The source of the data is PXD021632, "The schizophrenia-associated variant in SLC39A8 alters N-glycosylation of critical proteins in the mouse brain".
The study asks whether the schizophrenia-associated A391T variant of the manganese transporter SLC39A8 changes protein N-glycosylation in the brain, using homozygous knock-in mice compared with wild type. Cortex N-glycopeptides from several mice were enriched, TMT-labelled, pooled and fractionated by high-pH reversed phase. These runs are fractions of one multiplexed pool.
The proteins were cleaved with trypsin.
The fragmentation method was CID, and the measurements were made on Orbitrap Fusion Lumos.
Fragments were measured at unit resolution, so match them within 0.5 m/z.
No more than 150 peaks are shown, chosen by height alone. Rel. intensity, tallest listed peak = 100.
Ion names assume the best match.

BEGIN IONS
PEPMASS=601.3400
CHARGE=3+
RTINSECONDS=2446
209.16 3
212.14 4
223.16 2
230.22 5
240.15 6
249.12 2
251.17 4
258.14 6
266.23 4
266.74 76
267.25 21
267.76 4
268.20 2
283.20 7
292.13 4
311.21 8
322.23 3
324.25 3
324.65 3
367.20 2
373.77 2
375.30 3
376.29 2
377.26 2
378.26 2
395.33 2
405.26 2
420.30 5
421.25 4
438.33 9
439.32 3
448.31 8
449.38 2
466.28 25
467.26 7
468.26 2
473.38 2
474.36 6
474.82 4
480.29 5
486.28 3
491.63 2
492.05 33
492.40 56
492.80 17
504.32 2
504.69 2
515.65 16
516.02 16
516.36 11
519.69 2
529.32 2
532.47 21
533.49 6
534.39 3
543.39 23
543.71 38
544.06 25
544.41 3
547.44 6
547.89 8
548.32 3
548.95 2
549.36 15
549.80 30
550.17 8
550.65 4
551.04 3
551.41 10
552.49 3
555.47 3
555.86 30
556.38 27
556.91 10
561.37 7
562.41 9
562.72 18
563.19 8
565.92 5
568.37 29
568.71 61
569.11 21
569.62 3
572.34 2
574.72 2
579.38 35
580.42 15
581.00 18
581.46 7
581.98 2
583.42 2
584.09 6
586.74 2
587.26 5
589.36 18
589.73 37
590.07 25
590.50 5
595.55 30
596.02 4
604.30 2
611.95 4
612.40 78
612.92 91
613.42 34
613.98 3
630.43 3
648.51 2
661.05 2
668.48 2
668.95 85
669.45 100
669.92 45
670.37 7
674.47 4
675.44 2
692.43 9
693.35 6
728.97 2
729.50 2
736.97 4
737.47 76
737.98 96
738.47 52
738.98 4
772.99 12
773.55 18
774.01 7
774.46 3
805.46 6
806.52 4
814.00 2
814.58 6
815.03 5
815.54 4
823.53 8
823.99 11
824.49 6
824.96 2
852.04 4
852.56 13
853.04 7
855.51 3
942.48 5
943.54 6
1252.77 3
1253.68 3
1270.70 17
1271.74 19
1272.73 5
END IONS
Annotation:
| m/z | ion |
|---|---|
| 258.14 | b3 |
| 266.74 | y2(2+) |
| 438.33 | a5 |
| 466.28 | b5 |
| 467.26 | b5+i |
| 492.05 | y10(3+) |
| 516.02 | y11(3+) |
| 532.47 | y2 |
| 533.49 | y2+i |
| 543.39 | b13(3+) or y12-18(3+) |
| 549.36 | y12(3+) |
| 551.41 | a6 |
| 555.86 | y7(2+) |
| 568.71 | y13(3+) |
| 579.38 | b6 |
| 580.42 | b6+i |
| 595.55 | prec-18(3+) |
| 612.40 | y8(2+) |
| 668.95 | y9(2+) |
| 692.43 | b7 |
| 737.47 | y10(2+) |
| 772.99 | y11(2+) |
| 823.53 | y12(2+) |
| 855.51 | b8 |
| 1270.70 | b12 |
Possible identities:
- VGTAHIIYNSVDK(+229.16)R - 0.99
Modifications: a TMT 6/10/11-plex tag on K13
Theoretical neutral mass: 1801.0049 Da
Precursor mass error: -3.7 ppm
Explained intensity: 36%
Order not shown by the fragments: N9-D12, K13-R14